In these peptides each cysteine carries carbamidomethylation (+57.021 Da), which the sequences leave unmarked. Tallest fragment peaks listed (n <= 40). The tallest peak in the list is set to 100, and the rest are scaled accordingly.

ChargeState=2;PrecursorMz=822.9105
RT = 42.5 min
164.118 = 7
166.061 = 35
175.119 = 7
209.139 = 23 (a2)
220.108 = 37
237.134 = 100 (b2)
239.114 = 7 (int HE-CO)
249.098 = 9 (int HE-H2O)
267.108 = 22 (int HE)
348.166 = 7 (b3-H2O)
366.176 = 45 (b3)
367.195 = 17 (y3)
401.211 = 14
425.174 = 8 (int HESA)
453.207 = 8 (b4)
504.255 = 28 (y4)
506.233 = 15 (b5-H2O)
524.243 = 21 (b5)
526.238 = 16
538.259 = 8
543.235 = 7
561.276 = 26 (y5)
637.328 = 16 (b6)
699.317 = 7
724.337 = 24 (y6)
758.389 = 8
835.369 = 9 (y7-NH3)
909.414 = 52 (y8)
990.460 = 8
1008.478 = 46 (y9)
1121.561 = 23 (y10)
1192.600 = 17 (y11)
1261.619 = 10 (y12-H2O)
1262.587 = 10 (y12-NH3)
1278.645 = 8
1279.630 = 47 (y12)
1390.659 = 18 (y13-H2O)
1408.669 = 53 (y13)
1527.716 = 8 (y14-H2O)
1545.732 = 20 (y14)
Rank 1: VHESAIVGQYGHGYK (99%)
Molecular formula: C74H109N21O22
Calculated monoisotopic mass: 1643.8056 Da
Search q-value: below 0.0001

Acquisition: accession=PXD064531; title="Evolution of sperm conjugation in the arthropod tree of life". Conditions of this sample: organism: Cuerna striata; material: spermatostyles (pooled from several males); extract: SDS-PAGE gel slice, in-gel tryptic digest; fraction: gel slice 3. Proteins were digested with trypsin. Measurements were performed with Orbitrap Fusion Lumos as the instrument.